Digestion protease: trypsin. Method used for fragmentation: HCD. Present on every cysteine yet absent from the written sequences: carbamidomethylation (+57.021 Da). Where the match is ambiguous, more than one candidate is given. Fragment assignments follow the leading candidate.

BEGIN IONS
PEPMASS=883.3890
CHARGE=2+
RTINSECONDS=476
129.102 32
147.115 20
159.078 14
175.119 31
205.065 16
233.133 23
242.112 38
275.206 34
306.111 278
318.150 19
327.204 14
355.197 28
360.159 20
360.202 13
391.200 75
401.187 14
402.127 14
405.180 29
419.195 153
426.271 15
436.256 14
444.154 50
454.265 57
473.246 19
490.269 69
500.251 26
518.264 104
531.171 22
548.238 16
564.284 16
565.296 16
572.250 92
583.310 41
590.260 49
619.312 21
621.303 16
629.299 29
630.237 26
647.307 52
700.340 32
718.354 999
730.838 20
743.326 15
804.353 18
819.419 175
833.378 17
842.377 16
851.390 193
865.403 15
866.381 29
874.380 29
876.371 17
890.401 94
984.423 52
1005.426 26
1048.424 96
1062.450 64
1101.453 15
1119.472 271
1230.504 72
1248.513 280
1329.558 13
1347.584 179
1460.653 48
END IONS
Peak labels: 147.115 (y1 +K) | 275.206 (y2 +K) | 564.284 (y4 +CE) | 621.303 (y5 +G) | 718.354 (y6 +P) | 833.378 (y7 +D) | 890.401 (y8 +G) | 1005.426 (y9 +D) | 1062.450 (y10 +G) | 1119.472 (y11 +G) | 1248.513 (y12 +E) | 1347.584 (y13 +V) | 1460.653 (y14 +I) | 730.838 (y14^2) | 804.353 (y15^2 +M(+15.99)) | 159.078 (b2 +TG) | 306.111 (b3 +M(+15.99)) | 419.195 (b4 +I) | 518.264 (b5 +V) | 647.307 (b6 +E) | 876.371 (b9 +GGD) | 1048.424 (b11 +GD) | 129.102 (y1-H2O) | 700.340 (y6-H2O) | 1101.453 (y11-H2O) | 1230.504 (y12-H2O) | 1329.558 (y13-H2O) | 242.112 (b3-CH4SO) | 355.197 (b4-CH4SO) | 401.187 (b4-H2O) | 454.265 (b5-CH4SO) | 500.251 (b5-H2O) | 583.310 (b6-CH4SO) | 629.299 (b6-H2O) | 984.423 (b11-CH4SO) | 391.200 (a4) | 490.269 (a5) | 619.312 (a6) | 851.390 (precursor-CH4SO^2) | 874.380 (precursor-H2O^2) | 205.065 (int(GM(+15.99))) | 318.150 (int(GM(+15.99)I)) | 444.154 (int(PGCE)) | 572.250 (int(PGCEK))
Likeliest peptide: TGM(+15.99)IVEGGDGDPGCEKK, firm
Chemical formula: C70H116N20O29S2
Bond coverage: 14 of 16
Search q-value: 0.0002
Neutral mass: 1764.763 Da